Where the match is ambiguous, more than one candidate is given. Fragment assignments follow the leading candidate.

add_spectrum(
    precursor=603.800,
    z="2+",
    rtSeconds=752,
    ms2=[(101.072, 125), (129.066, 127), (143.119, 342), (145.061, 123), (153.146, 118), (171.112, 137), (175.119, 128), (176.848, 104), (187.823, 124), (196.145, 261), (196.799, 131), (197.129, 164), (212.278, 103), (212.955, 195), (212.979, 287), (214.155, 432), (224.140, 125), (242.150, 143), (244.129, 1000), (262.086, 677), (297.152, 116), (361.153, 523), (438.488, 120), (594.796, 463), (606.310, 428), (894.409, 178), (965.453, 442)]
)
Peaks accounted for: 606.310 = y6 | 894.409 = y9 +SNS | 965.453 = y10 +A | 242.150 = b2 +QI | 224.140 = b2-H2O | 101.072 = a1 | 214.155 = a2 | 594.796 = p-H2O++
Best candidate: QIASNSPSSSTK (confidence 90%)
Molecular formula: C48H83N15O21
Monoisotopic mass: 1205.5888 Da
Backbone bonds with an ion: 3 of 11
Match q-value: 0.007
Protein match: Tetratricopeptide repeat, ankyrin repeat and coiled-coil containing 1 (TANC1, G3X6E6)
Taxon: Bos taurus
Measured neutral mass: 1205.585 Da
Stretches of unproven order: Q1-I2, S4-S6, P7-K12

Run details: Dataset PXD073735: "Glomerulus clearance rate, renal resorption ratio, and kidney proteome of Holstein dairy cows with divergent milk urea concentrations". Derived from Bos taurus. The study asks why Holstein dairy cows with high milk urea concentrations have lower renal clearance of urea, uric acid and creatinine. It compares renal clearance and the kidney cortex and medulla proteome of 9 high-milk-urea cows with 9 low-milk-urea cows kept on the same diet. Recorded for this sample: strain: German Holstein; material: kidney cortex and medulla; medium: total mixed ration, 15% crude protein. Proteolytic enzyme: trypsin. MS used: Q Exactive HF.